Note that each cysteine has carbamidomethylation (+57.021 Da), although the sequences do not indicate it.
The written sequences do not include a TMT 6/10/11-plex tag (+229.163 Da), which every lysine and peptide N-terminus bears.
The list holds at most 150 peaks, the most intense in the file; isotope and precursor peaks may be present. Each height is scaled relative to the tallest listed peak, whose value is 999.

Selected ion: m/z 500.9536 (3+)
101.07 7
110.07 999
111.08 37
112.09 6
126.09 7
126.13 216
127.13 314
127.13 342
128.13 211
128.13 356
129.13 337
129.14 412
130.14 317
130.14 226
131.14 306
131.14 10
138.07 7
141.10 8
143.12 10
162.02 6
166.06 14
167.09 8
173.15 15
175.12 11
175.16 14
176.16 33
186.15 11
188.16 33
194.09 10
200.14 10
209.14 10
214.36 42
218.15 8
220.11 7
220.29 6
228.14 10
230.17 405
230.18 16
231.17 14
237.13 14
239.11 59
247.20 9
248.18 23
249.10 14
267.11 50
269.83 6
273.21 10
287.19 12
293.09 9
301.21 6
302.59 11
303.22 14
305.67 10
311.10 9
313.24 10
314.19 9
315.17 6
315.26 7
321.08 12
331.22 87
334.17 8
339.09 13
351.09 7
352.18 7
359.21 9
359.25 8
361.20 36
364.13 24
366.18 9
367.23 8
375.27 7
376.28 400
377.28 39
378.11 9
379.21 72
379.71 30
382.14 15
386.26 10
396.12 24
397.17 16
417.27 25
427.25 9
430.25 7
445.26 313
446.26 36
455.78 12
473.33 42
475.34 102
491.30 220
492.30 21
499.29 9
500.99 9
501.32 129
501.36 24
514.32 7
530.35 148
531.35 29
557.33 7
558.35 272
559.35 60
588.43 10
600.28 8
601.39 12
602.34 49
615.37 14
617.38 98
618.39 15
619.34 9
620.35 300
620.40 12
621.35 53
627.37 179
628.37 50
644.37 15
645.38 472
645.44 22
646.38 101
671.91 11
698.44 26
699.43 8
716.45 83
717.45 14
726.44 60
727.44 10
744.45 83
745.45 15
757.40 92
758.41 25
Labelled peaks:
| m/z | ion |
|---|---|
| 110.07 | H immonium |
| 111.08 | H immonium isotope |
| 126.13 | tag reporter |
| 127.13 | tag reporter |
| 127.13 | tag reporter |
| 128.13 | tag reporter |
| 128.13 | tag reporter |
| 129.13 | tag reporter |
| 129.14 | tag reporter |
| 130.14 | tag reporter |
| 130.14 | tag reporter |
| 131.14 | tag reporter |
| 131.14 | tag reporter |
| 200.14 | int(NL-CO) |
| 209.14 | int(VH-CO) |
| 228.14 | int(NL) |
| 230.17 | intact tag |
| 231.17 | intact tag isotope |
| 237.13 | int(VH) |
| 239.11 | int(HE-CO) |
| 249.10 | int(HE-H2O) |
| 267.11 | int(HE) |
| 303.22 | a1 |
| 315.17 | int(NLS) |
| 331.22 | b1 |
| 359.25 | y1-NH3 |
| 364.13 | int(HED-H2O) |
| 366.18 | int(VHE) |
| 376.28 | y1 |
| 377.28 | y1 isotope |
| 379.21 | y4++ |
| 379.71 | y4++ isotope |
| 382.14 | int(HED) |
| 417.27 | a2 |
| 427.25 | b2-H2O |
| 445.26 | b2 |
| 446.26 | b2 isotope |
| 491.30 | y2 |
| 492.30 | y2 isotope |
| 530.35 | a3 |
| 531.35 | a3 isotope |
| 558.35 | b3 |
| 559.35 | b3 isotope |
| 602.34 | y3-H2O |
| 617.38 | a4 |
| 618.39 | a4 isotope |
| 620.35 | y3 |
| 621.35 | y3 isotope |
| 627.37 | b4-H2O |
| 628.37 | b4-H2O isotope |
| 645.38 | b4 |
| 646.38 | b4 isotope |
| 716.45 | a5 |
| 717.45 | a5 isotope |
| 726.44 | b5-H2O |
| 727.44 | b5-H2O isotope |
| 744.45 | b5 |
| 745.45 | b5 isotope |
| 757.40 | y4 |
| 758.41 | y4 isotope |
Sequences that fit:
* TNLSVHEDK (confident)
Chemical formula: C59[13C]8H111N15[15N]2O21
Calculated monoisotopic mass: 1499.8350 Da
Precursor error: +2.7 ppm
Bond coverage: 8 of 8
Measured neutral mass: 1499.839 Da

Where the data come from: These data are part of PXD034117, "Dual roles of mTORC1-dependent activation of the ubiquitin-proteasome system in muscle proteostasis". Species: Mus musculus. Conditions of this sample: material: skeletal muscle. The sample was digested using trypsin. Spectra from Q Exactive HF.